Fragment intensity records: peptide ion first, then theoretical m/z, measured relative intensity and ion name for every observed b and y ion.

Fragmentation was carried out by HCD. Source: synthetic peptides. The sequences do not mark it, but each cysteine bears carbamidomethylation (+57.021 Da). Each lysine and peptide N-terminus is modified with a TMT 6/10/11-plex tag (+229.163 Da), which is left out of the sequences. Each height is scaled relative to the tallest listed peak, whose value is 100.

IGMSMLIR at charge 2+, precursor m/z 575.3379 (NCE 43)
175.119, 100 <y(1)>
618.348, 40 <b(4)>
749.389, 30 <b(5)>
619.360, 17 <y(5)>
343.254, 16 <b(1)>
750.400, 15 <y(6)>
400.276, 13 <b(2)>
531.316, 13 <b(3)>
807.422, 13 <y(7)>
862.473, 10 <b(6)>
288.203, 8 <y(2)>
401.287, 6 <y(3)>
532.328, 6 <y(4)>

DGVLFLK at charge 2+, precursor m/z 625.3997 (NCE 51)
402.219, 100 <b(2)>
501.287, 92 <b(3)>
345.197, 56 <b(1)>
614.371, 39 <b(4)>
376.276, 31 <y(1)>
489.360, 15 <y(2)>
636.428, 8 <y(3)>
761.440, 6 <b(5)>
749.512, 3 <y(4)>

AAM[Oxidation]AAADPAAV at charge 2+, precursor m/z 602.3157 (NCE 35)
847.418, 100 <b(7)>
590.317, 34 <b(4)>
732.391, 24 <b(6)>
661.354, 21 <b(5)>
357.213, 16 <y(4)>
189.123, 15 <y(2)>
519.280, 14 <b(3)>
372.244, 7 <b(2)>
118.086, 6 <y(1)>
301.207, 5 <b(1)>
1015.508, 4 <b(9)>
472.240, 1 <y(5)>
944.471, 1 <b(8)>

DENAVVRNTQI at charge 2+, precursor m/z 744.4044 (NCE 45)
659.320, 100 <b(4)>
588.283, 62 <b(3)>
345.197, 59 <b(1)>
758.388, 57 <b(5)>
474.240, 27 <b(2)>
857.457, 15 <b(6)>
1143.612, 12 <y(10)>
507.283, 11 <b(7)^2>
1014.569, 6 <y(9)>
260.160, 4 <y(2)>
475.251, 4 <y(4)>
829.489, 4 <y(7)>
900.526, 4 <y(8)>
132.102, 3 <y(1)>
507.788, 3 <y(9)^2>
564.304, 3 <b(8)^2>
614.828, 2 <b(9)^2>
678.857, 2 <b(10)^2>
361.208, 1 <y(3)>

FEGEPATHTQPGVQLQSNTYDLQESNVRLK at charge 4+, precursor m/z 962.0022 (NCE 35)
692.345, 100 <b(4)>
1259.677, 81 <y(20)^2>
664.328, 78 <b(10)^2>
961.483, 78 <b(7)>
600.298, 74 <b(9)^2>
948.505, 56 <y(14)^2>
658.398, 52 <y(9)^2>
860.435, 44 <b(6)>
1012.534, 41 <y(15)^2>
549.775, 37 <b(8)^2>
1069.076, 33 <y(16)^2>
1133.105, 30 <y(17)^2>
1327.648, 30 <b(10)>
376.276, 26 <y(1)>
790.899, 26 <b(13)^2>
741.365, 22 <b(12)^2>
854.928, 22 <b(14)^2>
1098.542, 22 <b(8)>
797.444, 19 <y(11)^2>
840.120, 19 <y(20)^3>
1202.705, 19 <y(8)>
473.306, 15 <y(6)^2>
506.281, 15 <b(2)>
847.967, 15 <y(12)^2>
945.604, 15 <y(6)>
1074.647, 15 <y(7)>
1430.816, 15 <y(10)>
377.239, 11 <b(1)>
489.360, 11 <y(2)>
645.461, 11 <y(3)>
715.912, 11 <y(10)^2>
911.470, 11 <b(15)^2>
1199.589, 11 <b(9)>
563.303, 7 <b(3)>
712.854, 7 <b(11)^2>
789.398, 7 <b(5)>
1211.150, 7 <y(19)^2>
1593.880, 7 <y(11)>

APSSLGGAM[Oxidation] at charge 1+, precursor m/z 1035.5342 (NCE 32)
301.207, 100 <b(1)>
685.408, 63 <b(5)>
572.324, 61 <b(4)>
870.488, 55 <b(8)>
799.451, 47 <b(7)>
735.334, 40 <y(8)>
742.430, 37 <b(6)>
485.292, 23 <b(3)>
351.133, 11 <y(4)>
398.260, 7 <b(2)>
464.217, 6 <y(5)>
166.053, 5 <y(1)>
237.090, 5 <y(2)>
551.249, 3 <y(6)>
294.112, 2 <y(3)>
638.281, 2 <y(7)>

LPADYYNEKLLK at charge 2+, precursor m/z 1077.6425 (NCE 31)
906.519, 100 <y(11)^2>
343.254, 84 <b(1)>
626.371, 43 <b(4)>
1812.031, 36 <y(11)>
764.961, 29 <y(8)^2>
1528.914, 27 <y(8)>
376.276, 19 <y(1)>
890.008, 15 <b(11)^2>
959.702, 13 <y(4)>
489.360, 9 <y(2)>
833.466, 8 <b(10)^2>
1202.787, 8 <y(6)>
1195.583, 7 <b(8)>
1365.851, 7 <y(7)>
789.434, 6 <b(5)>
602.444, 5 <y(3)>
776.924, 5 <b(9)^2>
952.498, 5 <b(6)>
511.344, 4 <b(3)>
1088.744, 4 <y(5)>
1552.841, 4 <b(9)>
1665.925, 4 <b(10)>
1779.009, 4 <b(11)>
822.474, 3 <y(9)^2>
1066.541, 3 <b(7)>
1643.941, 3 <y(9)>
440.307, 2 <b(2)>
601.897, 2 <y(6)^2>
683.429, 1 <y(7)^2>
1714.978, 1 <y(10)>

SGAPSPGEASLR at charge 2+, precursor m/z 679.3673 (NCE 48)
175.119, 100 <y(1)>
445.261, 59 <b(3)>
374.224, 55 <b(2)>
446.272, 33 <y(4)>
317.202, 31 <b(1)>
629.346, 29 <b(5)>
288.203, 13 <y(2)>
375.235, 11 <y(3)>
913.474, 11 <y(9)>
729.389, 10 <y(7)>
783.420, 7 <b(7)>
542.314, 5 <b(4)>
912.462, 5 <b(8)>
632.336, 3 <y(6)>
1041.532, 3 <y(11)>
365.198, 2 <y(7)^2>
575.315, 2 <y(5)>
816.421, 2 <y(8)>
984.511, 2 <y(10)>
983.500, 1 <b(9)>
1183.616, 1 <b(11)>

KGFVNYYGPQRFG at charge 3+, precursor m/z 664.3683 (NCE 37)
502.818, 100 <b(5)^2>
396.263, 63 <b(3)^2>
584.350, 45 <b(6)^2>
661.342, 43 <y(6)>
445.797, 33 <b(4)^2>
694.392, 27 <b(8)^2>
322.728, 23 <b(2)^2>
824.405, 22 <y(7)>
665.882, 18 <b(7)^2>
604.320, 15 <y(5)>
1101.511, 14 <y(9)>
987.468, 11 <y(8)>
223.108, 10 <y(2)>
294.218, 9 <b(1)^2>
379.209, 8 <y(3)>
1004.629, 8 <b(5)>
587.428, 6 <b(1)>
791.518, 6 <b(3)>
302.664, 5 <y(5)^2>
806.948, 5 <b(10)^2>
1200.580, 5 <y(10)>
507.267, 4 <y(4)>
644.450, 4 <b(2)>
1404.670, 3 <y(12)>
890.586, 2 <b(4)>
1167.693, 2 <b(6)>

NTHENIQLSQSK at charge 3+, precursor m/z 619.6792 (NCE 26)
533.778, 100 <b(7)^2>
678.398, 59 <y(4)>
590.320, 48 <b(8)^2>
413.206, 37 <b(5)^2>
469.748, 35 <b(6)^2>
791.482, 35 <y(5)>
463.308, 30 <y(2)>
591.366, 20 <y(3)>
919.541, 16 <y(6)>
376.276, 14 <y(1)>
633.836, 13 <b(9)^2>
938.489, 11 <b(6)>
582.320, 6 <b(3)>
697.865, 6 <b(10)^2>
356.185, 5 <b(4)^2>
460.274, 5 <y(6)^2>
741.381, 5 <b(11)^2>
825.405, 5 <b(5)>
711.362, 4 <b(4)>
1066.548, 4 <b(7)>
296.187, 3 <y(3)^2>
1032.625, 3 <y(7)>
291.664, 1 <b(3)^2>
339.703, 1 <y(4)^2>
396.245, 1 <y(5)^2>
516.816, 1 <y(7)^2>
1179.632, 1 <b(8)>

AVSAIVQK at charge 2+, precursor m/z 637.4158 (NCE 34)
376.276, 100 <y(1)>
874.556, 98 <y(6)>
603.403, 93 <y(3)>
301.207, 89 <b(1)>
400.276, 87 <b(2)>
671.429, 87 <b(5)>
504.334, 83 <y(2)>
558.345, 77 <b(4)>
770.497, 74 <b(6)>
973.624, 66 <y(7)>
787.524, 46 <y(5)>
898.556, 45 <b(7)>
487.308, 43 <b(3)>
716.487, 35 <y(4)>

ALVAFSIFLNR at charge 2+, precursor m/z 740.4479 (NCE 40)
301.207, 100 <b(1)>
175.119, 90 <y(1)>
414.291, 88 <b(2)>
818.497, 45 <b(6)>
584.397, 44 <b(4)>
513.360, 42 <b(3)>
731.465, 24 <b(5)>
1179.688, 22 <y(10)>
931.581, 21 <b(7)>
1066.604, 21 <y(9)>
967.536, 16 <y(8)>
896.499, 13 <y(7)>

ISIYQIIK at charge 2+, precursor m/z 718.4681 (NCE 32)
376.276, 100 <y(1)>
343.254, 94 <b(1)>
1093.682, 77 <y(7)>
489.360, 70 <y(2)>
893.566, 68 <y(5)>
543.370, 62 <b(3)>
430.286, 60 <b(2)>
834.492, 57 <b(5)>
947.576, 48 <b(6)>
706.434, 46 <b(4)>
602.444, 44 <y(3)>
730.502, 41 <y(4)>
1060.660, 32 <b(7)>
1006.650, 19 <y(6)>